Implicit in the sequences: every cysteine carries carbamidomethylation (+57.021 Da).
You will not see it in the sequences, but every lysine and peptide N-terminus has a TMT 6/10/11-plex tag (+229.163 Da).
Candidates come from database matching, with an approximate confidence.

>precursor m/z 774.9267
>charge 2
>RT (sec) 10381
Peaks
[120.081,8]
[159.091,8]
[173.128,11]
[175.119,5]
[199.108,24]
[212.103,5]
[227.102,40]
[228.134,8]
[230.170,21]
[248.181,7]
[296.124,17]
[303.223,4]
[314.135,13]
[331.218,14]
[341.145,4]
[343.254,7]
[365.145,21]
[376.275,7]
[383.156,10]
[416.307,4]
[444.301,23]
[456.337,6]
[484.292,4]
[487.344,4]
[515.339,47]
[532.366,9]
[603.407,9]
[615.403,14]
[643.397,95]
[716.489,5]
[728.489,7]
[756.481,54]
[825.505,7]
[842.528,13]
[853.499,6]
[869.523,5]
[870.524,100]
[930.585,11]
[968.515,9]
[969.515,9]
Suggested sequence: TLAQLNPESSLF (firm, 99%)
Mods: only the fixed ones
Calculated mass: 1547.8398 Da
Error: -0.6 ppm
Matched intensity: 78%
Backbone bonds with an ion: 6 of 11
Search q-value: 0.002
Measured neutral mass: 1547.839 Da
Cleavage: one end was not made by the enzyme
Stretches of unproven order: P7-F12
Marked peaks: 331.22 -> b1 | 444.30 -> b2 | 515.34 -> b3 | 643.40 -> b4 | 756.48 -> b5 | 870.52 -> b6 | 853.50 -> b6-NH3 | 303.22 -> a1 | 416.31 -> a2 | 487.34 -> a3 | 615.40 -> a4 | 728.49 -> a5 | 842.53 -> a6 | 199.11 -> internal PE-CO | 212.10 -> internal NP | 227.10 -> internal PE | 228.13 -> internal LN | 296.12 -> internal PES-H2O | 314.14 -> internal PES | 341.15 -> internal NPE | 120.08 -> Imm-F | 230.17 -> cleaved tag

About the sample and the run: Sample origin: Homo sapiens. Experimental condition: material: lung tissue; clinical group: never-smoker lung adenocarcinoma without EGFR or ALK alteration; extract: tryptic peptides, high-pH reversed-phase fraction, global proteome; fraction: 3. Digestion protease: trypsin. Mass spectrometer Q Exactive, fragmentation HCD.